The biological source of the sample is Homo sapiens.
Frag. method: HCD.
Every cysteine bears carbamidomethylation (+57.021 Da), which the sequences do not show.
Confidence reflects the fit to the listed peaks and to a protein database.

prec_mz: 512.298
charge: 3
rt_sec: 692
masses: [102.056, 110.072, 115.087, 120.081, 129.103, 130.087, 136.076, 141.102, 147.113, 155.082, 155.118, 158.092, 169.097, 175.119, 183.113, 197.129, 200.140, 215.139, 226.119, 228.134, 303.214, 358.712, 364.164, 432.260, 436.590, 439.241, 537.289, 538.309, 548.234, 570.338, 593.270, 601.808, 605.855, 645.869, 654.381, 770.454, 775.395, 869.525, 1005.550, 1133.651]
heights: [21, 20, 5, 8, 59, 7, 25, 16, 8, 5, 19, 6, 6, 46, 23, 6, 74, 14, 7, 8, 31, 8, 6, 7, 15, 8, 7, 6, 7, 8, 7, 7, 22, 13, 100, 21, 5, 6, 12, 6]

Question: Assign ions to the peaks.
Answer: imm. E at 102.056, int(PA-CO) at 141.102, y_1-NH3 at 158.092, int(PA) at 169.097, y_1 at 175.119, int(VP) at 197.129, a_2 at 200.140, int(PAG) at 226.119, b_2 at 228.134, y_2 at 303.214, y_3 at 432.260, y_12 3+ at 436.590, int(PANR) at 439.241, int(PANRV) at 538.309, y_10 2+ at 570.338, y_11 2+ at 605.855, y_12-NH3 2+ at 645.869, y_12 2+ at 654.381, y_7 at 770.454, y_8 at 869.525

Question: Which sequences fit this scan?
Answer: NLPANRVPAGLEKR
Certainty: 0.99